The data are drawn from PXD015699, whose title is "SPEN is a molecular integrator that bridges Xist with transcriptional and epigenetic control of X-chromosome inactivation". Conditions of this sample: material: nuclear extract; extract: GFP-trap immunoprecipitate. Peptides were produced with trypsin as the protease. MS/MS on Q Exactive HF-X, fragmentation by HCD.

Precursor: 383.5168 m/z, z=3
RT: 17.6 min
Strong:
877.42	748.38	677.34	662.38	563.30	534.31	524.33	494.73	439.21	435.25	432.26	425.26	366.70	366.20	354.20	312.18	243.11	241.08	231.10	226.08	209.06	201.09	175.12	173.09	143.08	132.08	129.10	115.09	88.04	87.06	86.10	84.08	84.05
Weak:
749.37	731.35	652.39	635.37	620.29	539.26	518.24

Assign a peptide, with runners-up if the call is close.
AAEEANMERK
How sure: 0.99
Alternatives: none

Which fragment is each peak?
- Imm-E-H2O, 84.05
- Imm-K-NH3, 84.08
- Imm-N, 87.06
- a2, 115.09
- y1-H2O, 129.10
- b2, 143.08
- y3, 432.26
- y7(2+), 439.21
- y8-H2O(2+), 494.73
- y9(2+), 539.26
- y4, 563.30
- y5, 677.34
- y6-NH3, 731.35
- y6, 748.38
- y7, 877.42

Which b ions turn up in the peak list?
b2.